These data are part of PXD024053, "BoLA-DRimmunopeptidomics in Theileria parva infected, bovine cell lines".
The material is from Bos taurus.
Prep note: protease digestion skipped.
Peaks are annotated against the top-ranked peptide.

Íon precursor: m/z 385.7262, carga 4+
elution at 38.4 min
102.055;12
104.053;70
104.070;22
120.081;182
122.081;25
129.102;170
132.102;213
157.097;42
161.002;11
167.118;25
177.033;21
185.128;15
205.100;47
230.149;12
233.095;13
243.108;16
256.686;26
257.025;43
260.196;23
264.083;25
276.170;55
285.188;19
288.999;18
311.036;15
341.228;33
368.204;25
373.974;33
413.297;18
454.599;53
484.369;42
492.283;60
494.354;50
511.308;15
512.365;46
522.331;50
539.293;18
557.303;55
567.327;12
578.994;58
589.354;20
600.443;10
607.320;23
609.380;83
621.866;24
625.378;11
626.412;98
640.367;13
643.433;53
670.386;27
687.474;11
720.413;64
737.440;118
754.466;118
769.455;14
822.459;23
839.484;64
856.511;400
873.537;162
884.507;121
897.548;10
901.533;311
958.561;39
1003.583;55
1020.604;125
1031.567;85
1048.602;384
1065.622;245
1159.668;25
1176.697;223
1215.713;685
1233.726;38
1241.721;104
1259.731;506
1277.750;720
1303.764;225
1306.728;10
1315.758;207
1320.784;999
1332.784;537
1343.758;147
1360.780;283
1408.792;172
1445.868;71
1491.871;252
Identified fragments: 104.053 is imm. M; 120.081 is imm. F; 132.102 is y1; 256.686 is b4²⁺; 413.297 is b3; 484.369 is a4; 492.283 is y4; 494.354 is b4-H2O; 512.365 is b4; 609.380 is b5-NH3; 626.412 is b5; 737.440 is b6-NH3; 754.466 is b6; 873.537 is a7; 884.507 is b7-NH3; 901.533 is b7; 1020.604 is a8; 1031.567 is b8-NH3; 1048.602 is b8; 1159.668 is b9-NH3; 1176.697 is b9; 1259.731 is b10-H2O; 1277.750 is b10; 1408.792 is b11
Best candidate: RKKVNQFFKTML
ID confidence: 0.99
Backbone bonds with an ion: 9 of 11 | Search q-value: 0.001 | Protein: Dedicator of cytokinesis 2 (DOCK2, A0A3Q1LWX5) | Protein's organism: Bos taurus | Observed mass: 1538.876 Da